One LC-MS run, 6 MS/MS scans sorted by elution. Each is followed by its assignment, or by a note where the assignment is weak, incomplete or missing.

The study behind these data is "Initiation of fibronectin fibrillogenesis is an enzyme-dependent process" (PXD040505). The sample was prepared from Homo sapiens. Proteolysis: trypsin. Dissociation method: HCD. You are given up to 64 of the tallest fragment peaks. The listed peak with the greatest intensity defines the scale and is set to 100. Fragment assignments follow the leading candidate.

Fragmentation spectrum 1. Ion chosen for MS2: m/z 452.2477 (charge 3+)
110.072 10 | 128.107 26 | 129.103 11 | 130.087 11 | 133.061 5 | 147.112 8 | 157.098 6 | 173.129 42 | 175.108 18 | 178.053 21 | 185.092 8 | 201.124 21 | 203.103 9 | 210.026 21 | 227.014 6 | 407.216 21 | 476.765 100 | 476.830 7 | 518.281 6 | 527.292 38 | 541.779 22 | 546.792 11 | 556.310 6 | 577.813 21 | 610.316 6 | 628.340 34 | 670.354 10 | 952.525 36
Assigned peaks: 147.112 = y1; 556.310 = y6; 670.354 = y7; 952.525 = y9; 476.765 = y9²⁺; 527.292 = y10²⁺; 577.813 = y11²⁺; 628.340 = y12²⁺; 201.124 = b2; 129.103 = y1-H2O; 130.087 = y1-NH3; 518.281 = y10-H2O²⁺; 173.129 = a2; 175.108 = internal TT-CO; 185.092 = internal TT-H2O; 203.103 = internal TT
Rank 1: VTTTPK(cam)NGPGPTK
Estimated confidence: 70%

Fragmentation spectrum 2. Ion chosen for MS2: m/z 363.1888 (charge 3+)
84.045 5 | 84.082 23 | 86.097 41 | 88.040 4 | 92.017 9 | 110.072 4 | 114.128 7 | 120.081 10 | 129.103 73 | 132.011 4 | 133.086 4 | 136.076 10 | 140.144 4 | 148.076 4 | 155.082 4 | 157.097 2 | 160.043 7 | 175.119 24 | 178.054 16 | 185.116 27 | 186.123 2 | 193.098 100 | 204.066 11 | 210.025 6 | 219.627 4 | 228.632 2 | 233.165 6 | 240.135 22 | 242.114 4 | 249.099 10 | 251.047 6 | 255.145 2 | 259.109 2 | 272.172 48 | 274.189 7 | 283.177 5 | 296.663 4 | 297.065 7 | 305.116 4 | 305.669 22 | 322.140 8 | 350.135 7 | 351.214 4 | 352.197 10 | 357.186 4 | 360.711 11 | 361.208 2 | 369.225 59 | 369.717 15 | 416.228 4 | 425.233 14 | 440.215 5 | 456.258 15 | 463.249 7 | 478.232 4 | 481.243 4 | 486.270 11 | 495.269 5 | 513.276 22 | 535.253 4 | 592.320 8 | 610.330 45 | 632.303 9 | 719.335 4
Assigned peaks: 175.119 = y1; 272.172 = y2; 369.225 = y3; 185.116 = y3²⁺; 456.258 = y4; 228.632 = y4²⁺; 513.276 = y5; 610.330 = y6; 305.669 = y6²⁺; 369.717 = y7²⁺; 350.135 = b2; 478.232 = b3; 632.303 = b5; 719.335 = b6; 255.145 = y2-NH3; 351.214 = y3-H2O; 352.197 = y3-NH3; 219.627 = y4-H2O²⁺; 495.269 = y5-H2O; 592.320 = y6-H2O; 296.663 = y6-H2O²⁺; 360.711 = y7-H2O²⁺; 361.208 = y7-NH3²⁺; 425.233 = y8-H2O²⁺; 193.098 = a1; 322.140 = a2; 357.186 = parent-H2O³⁺; 155.082 = internal PG; 242.114 = internal PGS; 283.177 = internal KPG; 84.045 = imm(E-H2O); 84.082 = imm(K-NH3); 136.076 = imm(Y)
Rank 1: (cam)-YEKPGSPPR
Estimated confidence: 70%

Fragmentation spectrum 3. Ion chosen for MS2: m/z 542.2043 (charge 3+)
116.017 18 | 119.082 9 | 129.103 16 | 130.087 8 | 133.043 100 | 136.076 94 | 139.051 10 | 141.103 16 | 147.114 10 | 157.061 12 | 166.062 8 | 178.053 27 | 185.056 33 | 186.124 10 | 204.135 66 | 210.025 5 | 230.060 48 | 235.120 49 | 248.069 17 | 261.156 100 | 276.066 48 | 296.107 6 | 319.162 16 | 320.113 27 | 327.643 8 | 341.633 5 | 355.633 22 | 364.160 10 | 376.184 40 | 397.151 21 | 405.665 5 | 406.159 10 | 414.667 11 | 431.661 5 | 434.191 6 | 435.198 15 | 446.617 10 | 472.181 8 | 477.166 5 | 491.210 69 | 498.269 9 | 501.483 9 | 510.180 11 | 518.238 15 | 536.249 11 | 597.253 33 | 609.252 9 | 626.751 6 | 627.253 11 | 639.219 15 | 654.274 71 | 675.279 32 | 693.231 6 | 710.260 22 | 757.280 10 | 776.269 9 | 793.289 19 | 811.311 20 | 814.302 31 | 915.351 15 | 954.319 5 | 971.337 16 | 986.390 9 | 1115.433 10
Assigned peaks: 147.114 = y1; 204.135 = y2; 376.184 = y3; 491.210 = y4; 654.274 = y5; 327.643 = y5²⁺; 814.302 = y6; 915.351 = y7; 986.390 = y8; 1115.433 = y9; 626.751 = y10²⁺; 675.279 = y11²⁺; 276.066 = b2; 510.180 = b4; 639.219 = b5; 320.113 = b5²⁺; 710.260 = b6; 355.633 = b6²⁺; 811.311 = b7; 406.159 = b7²⁺; 971.337 = b8; 129.103 = y1-H2O; 130.087 = y1-NH3; 186.124 = y2-H2O; 793.289 = b7-H2O; 397.151 = b7-H2O²⁺; 477.166 = b8-H2O²⁺; 133.043 = a1; 248.069 = a2; 235.120 = internal PH; 364.160 = internal PHE; 435.198 = internal PHEA; 536.249 = internal PHEAT; 136.076 = imm(Y)
Rank 1: C(cam)DPHEATC(cam)YDD(cam)GK
Estimated confidence: 35%
Other possibilities: C(cam)DPHEATC(cam)YD(cam)DGK - 35%
The site of the modification is ambiguous.

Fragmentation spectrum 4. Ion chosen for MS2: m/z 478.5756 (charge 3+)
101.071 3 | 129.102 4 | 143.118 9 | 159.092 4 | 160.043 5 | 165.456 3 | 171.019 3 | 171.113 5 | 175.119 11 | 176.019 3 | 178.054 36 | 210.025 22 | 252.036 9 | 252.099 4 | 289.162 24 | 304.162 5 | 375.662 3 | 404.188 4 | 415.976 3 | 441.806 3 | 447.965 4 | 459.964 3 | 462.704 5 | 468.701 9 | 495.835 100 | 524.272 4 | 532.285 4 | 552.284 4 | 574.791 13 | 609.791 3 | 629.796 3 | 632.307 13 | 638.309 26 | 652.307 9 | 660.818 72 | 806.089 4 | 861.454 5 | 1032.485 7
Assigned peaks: 175.119 = y1; 289.162 = y2; 404.188 = y3; 532.285 = y4; 861.454 = y6; 524.272 = y7²⁺; 574.791 = y8²⁺; 632.307 = y9²⁺; 660.818 = y10²⁺; 171.113 = b2; 652.307 = y10-NH3²⁺; 143.118 = a2; 159.092 = imm(W)
Rank 1: IGDTWSK(glut)KDNR
Estimated confidence: 85%

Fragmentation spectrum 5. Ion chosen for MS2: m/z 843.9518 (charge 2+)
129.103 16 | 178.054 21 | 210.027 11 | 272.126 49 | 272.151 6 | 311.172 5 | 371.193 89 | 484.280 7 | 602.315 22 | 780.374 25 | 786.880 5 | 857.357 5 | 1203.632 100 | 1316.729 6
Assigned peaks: 780.374 = y7; 1203.632 = y11; 602.315 = y11²⁺; 1316.729 = y12; 272.126 = b2; 371.193 = b3; 484.280 = b4; 129.103 = a1; 311.172 = internal PVN
Rank 1: (cam)-VDVIPVNLPGEHGQR
Estimated confidence: 35%
Other possibilities: VD(cam)VIPVNLPGEHGQR - 5%
The site of the modification is ambiguous.

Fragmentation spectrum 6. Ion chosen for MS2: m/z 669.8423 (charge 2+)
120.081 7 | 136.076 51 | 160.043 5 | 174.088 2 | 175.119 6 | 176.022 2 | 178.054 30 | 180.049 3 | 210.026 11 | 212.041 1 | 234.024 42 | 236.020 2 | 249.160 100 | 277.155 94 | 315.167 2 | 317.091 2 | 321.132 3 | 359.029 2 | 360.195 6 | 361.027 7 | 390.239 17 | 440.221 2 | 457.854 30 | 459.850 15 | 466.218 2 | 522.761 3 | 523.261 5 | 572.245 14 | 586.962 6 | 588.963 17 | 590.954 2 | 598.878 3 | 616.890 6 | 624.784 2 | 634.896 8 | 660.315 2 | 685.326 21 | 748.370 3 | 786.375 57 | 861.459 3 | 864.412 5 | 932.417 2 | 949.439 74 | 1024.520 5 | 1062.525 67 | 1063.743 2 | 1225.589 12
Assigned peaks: 175.119 = y1; 572.245 = y5; 685.326 = y6; 786.375 = y7; 949.439 = y8; 1062.525 = y9; 1225.589 = y10; 277.155 = b2; 390.239 = b3; 932.417 = y8-NH3; 466.218 = y8-H2O²⁺; 522.761 = y9-H2O²⁺; 249.160 = a2; 440.221 = internal YLY; 136.076 = imm(Y)
Rank 1: IYLYTLN(-nh3)DNAR
Estimated confidence: 65%
Other possibilities: IYLYTLNDN(-nh3)AR - 5%
The site of the modification is ambiguous.